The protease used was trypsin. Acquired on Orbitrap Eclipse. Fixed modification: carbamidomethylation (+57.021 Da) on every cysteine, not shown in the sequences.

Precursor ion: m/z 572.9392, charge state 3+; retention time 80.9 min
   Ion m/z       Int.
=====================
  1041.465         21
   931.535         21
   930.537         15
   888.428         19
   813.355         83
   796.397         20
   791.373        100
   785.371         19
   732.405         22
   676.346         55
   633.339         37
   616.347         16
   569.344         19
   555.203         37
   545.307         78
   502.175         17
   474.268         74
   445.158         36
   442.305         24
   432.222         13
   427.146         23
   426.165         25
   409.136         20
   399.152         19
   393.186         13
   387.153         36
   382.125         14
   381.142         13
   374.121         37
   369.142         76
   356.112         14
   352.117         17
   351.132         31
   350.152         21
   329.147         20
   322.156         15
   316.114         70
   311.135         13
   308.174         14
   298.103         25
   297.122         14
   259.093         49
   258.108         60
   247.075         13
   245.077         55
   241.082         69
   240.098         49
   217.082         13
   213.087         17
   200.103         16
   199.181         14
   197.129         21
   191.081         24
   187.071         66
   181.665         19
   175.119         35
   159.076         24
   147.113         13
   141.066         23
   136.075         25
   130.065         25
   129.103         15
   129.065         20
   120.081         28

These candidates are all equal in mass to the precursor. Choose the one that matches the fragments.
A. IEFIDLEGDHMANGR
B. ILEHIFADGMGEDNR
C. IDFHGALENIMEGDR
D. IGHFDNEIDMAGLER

Answer: D
Ion matches (b and y): 1 for A, 1 for B, 1 for C and 8 for D.

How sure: 99%
Ions assigned: 120.081 (imm F); 175.119 (y1); 308.174 (b3); 474.268 (y4); 545.307 (y5); 676.346 (y6); 791.373 (y7); 813.355 (b7); 1041.465 (b9)